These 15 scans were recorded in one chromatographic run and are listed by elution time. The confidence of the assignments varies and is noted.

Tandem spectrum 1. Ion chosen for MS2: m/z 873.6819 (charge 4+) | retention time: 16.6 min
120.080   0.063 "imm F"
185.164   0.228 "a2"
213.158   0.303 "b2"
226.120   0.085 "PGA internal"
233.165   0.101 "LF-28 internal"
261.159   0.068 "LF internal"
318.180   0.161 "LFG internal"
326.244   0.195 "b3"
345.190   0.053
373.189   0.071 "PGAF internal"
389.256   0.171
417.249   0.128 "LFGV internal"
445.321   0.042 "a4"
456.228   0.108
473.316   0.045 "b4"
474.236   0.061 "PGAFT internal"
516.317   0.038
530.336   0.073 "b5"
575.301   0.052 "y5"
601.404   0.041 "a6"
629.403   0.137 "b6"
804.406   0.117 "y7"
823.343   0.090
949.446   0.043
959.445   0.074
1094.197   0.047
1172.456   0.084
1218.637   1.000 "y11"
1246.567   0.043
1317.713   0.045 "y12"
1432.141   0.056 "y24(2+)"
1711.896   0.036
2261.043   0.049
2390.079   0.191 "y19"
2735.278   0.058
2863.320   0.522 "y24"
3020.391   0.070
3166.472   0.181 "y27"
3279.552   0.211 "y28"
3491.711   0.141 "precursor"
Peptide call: VILFGVPGAFTPTC[Glutathione]SNQHVPGFITQAEDLK (35%)

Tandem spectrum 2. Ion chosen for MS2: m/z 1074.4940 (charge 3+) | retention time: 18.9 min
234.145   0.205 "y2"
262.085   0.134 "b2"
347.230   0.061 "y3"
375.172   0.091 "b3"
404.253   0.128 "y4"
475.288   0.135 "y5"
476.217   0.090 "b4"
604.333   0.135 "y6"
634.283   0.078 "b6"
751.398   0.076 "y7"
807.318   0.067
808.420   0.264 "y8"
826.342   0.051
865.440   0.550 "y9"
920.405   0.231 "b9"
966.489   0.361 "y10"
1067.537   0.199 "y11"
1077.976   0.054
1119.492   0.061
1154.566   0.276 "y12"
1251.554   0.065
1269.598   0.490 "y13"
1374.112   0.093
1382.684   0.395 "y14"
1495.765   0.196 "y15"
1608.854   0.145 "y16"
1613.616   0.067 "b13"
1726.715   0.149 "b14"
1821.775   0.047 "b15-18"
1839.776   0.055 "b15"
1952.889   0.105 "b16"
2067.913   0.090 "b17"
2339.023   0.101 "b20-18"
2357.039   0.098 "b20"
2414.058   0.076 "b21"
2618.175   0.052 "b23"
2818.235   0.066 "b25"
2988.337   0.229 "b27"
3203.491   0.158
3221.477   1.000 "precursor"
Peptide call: NM[Oxidation]ITGTSQADC[Glutathione]AVLIIDSTTGGFEAGISK (80%)

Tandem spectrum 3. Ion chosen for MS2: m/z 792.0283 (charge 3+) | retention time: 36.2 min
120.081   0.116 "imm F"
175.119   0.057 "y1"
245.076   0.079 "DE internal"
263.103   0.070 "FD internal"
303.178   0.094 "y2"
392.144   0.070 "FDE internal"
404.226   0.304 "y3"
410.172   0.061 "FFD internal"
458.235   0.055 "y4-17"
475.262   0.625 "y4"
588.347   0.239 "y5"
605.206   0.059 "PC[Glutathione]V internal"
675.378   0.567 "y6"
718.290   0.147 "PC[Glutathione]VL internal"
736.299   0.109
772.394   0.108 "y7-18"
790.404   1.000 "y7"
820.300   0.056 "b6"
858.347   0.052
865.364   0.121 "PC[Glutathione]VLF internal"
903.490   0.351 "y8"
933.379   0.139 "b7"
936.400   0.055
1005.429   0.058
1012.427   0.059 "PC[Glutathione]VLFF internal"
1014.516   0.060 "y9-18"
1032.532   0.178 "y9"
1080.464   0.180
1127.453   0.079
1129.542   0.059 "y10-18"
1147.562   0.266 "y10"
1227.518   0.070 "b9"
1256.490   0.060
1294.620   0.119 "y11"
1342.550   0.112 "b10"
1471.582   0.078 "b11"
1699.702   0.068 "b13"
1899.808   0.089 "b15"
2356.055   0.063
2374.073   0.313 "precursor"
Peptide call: GSAPC[Glutathione]VLFFDELDSIATQR (85%)
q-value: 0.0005

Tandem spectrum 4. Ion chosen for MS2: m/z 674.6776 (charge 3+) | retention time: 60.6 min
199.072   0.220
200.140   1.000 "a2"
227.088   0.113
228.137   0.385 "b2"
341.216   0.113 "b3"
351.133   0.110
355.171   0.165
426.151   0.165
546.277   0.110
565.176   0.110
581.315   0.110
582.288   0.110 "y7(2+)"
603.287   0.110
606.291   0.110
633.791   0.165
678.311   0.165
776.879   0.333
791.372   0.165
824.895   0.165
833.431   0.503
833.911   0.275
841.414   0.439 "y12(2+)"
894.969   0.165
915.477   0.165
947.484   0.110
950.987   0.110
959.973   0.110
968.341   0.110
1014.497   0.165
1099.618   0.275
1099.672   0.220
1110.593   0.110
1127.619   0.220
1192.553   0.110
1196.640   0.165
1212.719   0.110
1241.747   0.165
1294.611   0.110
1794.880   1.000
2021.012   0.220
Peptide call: NIINGTVFREPIIC[Glutathione]K (10%); or NILNGTVFREPIIC[Glutathione]K (10%); or NILNGTVFREPILC[Glutathione]K (10%)
Mass alone cannot separate the I and L versions.

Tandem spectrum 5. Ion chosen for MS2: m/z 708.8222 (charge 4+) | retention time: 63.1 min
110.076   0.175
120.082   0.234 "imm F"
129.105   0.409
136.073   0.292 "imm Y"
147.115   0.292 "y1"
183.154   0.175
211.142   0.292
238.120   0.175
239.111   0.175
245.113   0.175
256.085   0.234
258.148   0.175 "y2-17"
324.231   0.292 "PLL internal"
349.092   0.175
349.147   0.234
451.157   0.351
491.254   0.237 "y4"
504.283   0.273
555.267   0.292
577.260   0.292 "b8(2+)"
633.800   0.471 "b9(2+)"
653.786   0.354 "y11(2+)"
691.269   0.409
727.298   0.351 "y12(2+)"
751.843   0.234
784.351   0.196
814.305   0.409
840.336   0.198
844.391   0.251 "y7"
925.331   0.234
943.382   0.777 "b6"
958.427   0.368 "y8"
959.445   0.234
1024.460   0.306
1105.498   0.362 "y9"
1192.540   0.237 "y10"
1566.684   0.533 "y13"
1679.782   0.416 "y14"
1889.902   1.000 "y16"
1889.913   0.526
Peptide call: KYGC[Glutathione]SVPLLLM[Oxidation]NSFNTHDDTQK (80%)

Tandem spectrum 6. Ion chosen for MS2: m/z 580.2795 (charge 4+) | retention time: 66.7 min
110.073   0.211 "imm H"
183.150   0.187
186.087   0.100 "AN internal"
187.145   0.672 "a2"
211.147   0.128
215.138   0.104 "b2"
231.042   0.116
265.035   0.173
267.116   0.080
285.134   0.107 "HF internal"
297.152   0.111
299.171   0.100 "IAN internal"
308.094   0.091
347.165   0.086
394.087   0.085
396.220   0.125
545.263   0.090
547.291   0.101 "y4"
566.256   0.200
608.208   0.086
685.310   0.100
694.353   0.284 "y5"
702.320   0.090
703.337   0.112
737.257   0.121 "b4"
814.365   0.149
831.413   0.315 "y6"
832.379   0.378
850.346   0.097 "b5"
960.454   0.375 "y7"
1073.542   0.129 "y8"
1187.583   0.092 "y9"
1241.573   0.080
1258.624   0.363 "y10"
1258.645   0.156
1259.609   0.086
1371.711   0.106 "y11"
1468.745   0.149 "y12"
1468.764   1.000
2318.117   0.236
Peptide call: TLNC[Glutathione]LPIANIEHFREDK (85%)
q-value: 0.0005

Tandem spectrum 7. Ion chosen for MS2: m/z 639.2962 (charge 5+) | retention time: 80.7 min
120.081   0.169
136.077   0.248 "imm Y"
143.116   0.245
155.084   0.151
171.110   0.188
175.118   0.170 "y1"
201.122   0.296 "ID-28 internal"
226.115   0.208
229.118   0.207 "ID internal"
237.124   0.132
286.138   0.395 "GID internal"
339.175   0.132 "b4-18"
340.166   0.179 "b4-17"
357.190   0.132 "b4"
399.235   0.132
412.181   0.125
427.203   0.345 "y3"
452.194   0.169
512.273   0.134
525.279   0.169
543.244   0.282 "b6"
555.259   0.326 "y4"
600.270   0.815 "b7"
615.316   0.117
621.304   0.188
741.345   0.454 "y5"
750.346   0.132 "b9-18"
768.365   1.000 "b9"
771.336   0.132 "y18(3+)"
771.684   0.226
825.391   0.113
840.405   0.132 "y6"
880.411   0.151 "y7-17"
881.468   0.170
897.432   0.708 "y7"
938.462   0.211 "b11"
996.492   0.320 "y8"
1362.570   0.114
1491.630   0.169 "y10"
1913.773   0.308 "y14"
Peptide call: GGNKGEGPAIGIDLGTTYSC[Glutathione]VGVWQHDR (85%)
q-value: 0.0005

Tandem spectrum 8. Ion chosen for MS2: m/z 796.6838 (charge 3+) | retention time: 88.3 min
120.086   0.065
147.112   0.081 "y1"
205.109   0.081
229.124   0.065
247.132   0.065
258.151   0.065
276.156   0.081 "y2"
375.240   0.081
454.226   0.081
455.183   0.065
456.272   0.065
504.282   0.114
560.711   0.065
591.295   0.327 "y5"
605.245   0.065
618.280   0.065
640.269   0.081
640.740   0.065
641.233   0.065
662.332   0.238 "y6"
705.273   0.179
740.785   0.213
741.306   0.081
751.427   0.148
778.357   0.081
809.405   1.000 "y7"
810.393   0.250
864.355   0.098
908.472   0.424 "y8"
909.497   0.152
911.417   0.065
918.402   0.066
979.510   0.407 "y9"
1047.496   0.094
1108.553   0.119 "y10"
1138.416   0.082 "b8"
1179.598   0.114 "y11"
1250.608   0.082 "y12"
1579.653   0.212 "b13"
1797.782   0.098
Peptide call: ANC[Glutathione]IDSTQAAEAVFASEVEK (80%)

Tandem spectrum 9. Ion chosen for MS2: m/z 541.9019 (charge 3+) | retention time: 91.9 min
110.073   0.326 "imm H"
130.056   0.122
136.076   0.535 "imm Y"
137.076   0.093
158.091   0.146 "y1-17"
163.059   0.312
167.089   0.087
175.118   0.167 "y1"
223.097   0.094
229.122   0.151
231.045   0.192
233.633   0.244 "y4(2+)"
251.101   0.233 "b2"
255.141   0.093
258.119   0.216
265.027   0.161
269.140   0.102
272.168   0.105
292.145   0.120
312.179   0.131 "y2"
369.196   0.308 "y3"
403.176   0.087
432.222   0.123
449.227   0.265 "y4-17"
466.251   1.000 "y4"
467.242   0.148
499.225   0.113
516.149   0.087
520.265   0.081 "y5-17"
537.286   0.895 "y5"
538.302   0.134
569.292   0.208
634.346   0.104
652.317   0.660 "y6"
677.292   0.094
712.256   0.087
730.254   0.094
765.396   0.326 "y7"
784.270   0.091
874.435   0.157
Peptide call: YSC[Glutathione]TVIDAPGHR (85%)
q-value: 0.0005

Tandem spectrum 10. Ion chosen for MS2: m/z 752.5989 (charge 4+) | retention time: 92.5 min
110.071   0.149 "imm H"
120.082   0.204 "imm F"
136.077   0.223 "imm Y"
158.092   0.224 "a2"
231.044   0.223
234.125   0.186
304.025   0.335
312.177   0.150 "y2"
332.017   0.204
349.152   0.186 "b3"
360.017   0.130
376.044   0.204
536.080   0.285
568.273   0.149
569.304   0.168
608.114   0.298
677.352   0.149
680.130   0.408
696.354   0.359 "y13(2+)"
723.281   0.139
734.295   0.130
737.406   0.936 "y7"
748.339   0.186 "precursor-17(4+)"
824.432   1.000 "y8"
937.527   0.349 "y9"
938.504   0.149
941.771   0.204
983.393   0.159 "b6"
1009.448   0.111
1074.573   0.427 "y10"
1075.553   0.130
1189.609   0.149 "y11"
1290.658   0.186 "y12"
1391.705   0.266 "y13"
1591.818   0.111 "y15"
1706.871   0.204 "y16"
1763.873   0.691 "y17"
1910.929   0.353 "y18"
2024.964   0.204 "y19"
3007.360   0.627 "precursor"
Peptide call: NAYC[Glutathione]LLNFGDSITTDHISPAGSIHR (85%)
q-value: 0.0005

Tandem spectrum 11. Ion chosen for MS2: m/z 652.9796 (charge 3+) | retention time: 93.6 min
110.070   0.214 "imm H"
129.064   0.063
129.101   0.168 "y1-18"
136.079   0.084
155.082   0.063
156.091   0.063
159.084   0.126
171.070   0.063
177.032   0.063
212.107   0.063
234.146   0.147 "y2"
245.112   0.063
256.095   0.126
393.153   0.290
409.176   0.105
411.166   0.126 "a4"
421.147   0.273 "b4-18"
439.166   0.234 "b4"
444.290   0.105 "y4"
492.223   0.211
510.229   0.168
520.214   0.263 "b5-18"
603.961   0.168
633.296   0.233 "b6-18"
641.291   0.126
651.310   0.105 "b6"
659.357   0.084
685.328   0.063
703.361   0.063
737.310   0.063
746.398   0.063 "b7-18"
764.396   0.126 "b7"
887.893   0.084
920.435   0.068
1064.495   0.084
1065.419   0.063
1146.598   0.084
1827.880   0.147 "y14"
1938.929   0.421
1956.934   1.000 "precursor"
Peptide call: EGDHVIIGQC[Glutathione]RPLSK (35%)

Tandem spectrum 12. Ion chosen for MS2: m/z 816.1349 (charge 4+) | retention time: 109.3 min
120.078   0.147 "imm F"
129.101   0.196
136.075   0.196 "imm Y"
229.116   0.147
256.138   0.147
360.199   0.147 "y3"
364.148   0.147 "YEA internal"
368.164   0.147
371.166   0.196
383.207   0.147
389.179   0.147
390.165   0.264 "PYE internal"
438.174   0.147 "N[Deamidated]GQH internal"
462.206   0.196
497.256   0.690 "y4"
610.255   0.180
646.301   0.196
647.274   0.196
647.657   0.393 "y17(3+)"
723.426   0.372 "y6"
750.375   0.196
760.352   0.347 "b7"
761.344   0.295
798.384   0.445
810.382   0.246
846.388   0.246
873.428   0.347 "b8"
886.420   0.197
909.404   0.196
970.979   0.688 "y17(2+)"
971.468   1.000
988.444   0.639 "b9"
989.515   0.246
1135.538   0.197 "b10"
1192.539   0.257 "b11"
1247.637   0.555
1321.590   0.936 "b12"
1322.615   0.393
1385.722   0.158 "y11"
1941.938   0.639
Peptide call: LPYEAGEIDFGEPGTN[Deamidated]GQHSFYQLIHQGR (75%); or LPYEAGEIDFGEPGTNGQ[Deamidated]HSFYQLIHQGR (5%)
These differ only in where the modification sits.

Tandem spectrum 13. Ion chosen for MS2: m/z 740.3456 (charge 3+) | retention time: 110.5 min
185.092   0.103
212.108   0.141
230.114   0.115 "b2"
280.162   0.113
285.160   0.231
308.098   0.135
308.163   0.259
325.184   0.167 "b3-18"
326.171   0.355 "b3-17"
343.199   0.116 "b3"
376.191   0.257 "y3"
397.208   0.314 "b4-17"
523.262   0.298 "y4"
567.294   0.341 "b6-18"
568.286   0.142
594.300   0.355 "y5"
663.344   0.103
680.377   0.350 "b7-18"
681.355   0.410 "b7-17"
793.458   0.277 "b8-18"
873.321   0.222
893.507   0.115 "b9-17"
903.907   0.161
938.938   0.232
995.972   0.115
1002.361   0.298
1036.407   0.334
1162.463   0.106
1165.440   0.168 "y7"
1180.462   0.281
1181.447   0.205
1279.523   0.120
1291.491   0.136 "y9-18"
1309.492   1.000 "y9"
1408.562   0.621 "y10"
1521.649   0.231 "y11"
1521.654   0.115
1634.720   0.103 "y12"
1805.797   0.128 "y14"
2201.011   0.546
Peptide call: QTIAGNILVGSYC[Glutathione]AFSNR (90%)
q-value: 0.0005

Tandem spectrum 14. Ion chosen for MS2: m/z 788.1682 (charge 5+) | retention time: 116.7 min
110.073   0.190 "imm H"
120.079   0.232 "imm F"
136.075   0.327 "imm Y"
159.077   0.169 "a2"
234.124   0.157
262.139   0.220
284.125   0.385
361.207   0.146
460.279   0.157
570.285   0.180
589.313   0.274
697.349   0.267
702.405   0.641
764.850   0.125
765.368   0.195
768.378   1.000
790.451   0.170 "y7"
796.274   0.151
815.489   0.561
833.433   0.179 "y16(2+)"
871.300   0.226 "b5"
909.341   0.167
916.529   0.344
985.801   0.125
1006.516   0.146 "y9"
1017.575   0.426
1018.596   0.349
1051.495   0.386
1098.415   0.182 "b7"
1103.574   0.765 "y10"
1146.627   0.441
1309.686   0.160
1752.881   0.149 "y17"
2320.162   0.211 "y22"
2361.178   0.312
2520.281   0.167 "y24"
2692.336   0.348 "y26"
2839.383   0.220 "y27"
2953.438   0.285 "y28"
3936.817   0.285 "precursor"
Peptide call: DAYC[Glutathione]LLNFGDSITTDHISPAGSIHPESPAAQYLK (35%)

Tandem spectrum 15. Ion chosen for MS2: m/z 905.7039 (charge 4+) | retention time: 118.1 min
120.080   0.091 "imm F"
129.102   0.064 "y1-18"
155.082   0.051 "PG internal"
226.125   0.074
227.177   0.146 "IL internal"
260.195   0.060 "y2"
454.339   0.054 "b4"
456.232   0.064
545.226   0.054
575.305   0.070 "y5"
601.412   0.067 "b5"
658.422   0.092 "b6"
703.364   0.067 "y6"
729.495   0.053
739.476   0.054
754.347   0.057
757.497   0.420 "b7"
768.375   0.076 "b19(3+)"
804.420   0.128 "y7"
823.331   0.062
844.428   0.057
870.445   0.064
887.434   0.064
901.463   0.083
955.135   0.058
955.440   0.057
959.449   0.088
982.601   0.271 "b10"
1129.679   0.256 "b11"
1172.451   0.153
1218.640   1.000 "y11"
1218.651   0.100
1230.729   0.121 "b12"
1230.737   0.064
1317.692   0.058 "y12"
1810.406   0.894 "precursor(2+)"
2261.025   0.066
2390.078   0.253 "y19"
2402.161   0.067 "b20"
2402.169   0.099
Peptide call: KVILFGVPGAFTPTC[Glutathione]SNQHVPGFITQAEDLK (35%)

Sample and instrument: Sample conditions: organism: Hordeum vulgare; strain: Golden Promise; material: embryo; extract: phosphopeptide enrichment (HAMMOC, titania). Enzyme: trypsin. Note that the instrument was TripleTOF 5600.